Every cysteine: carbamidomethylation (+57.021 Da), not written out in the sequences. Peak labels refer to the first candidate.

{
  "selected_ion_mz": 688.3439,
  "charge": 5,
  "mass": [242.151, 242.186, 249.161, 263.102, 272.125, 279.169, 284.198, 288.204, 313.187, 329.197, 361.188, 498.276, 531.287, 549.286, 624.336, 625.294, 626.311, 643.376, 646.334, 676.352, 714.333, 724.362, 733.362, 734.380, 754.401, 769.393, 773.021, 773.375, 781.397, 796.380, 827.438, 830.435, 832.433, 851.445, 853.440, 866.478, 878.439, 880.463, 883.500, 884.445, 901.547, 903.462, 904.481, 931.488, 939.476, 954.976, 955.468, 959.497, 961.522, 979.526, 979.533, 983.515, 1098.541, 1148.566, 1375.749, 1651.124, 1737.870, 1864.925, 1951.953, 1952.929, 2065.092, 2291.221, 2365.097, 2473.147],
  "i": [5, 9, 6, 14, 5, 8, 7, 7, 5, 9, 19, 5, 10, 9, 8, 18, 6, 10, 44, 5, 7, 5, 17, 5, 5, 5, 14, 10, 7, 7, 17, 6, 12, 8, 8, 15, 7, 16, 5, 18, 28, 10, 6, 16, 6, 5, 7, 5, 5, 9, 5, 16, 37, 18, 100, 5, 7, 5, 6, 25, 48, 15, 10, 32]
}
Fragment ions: 549.286 -> y4 | 646.334 -> y5 | 733.362 -> y6 | 832.433 -> y7 | 903.462 -> y8 | 1952.929 -> y18 | 2473.147 -> y23 | 242.186 -> b2 | 866.478 -> b8 | 734.380 -> b14-H2O(2+) | 884.445 -> b17-NH3(2+) | 272.125 -> internal DVG | 361.188 -> internal GVFG | 625.294 -> internal PPFPAD
Top candidate: LKPPFPADVGVFGCPTTVANVETVAVSPTICR with a calcium ion in place of two protons (+37.947 Da) (unlocalised)
Match probability: 0.40
Observed mass: 3436.683 Da

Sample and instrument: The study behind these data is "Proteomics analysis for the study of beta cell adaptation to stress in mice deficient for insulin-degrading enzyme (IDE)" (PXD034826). Derived from Mus musculus. Sample details: strain: NOD; material: pancreatic islets. Protease used: trypsin. Spectrometer: timsTOF. Multiply charged fragments may be listed at their singly charged m/z, since the data were charge-deconvoluted.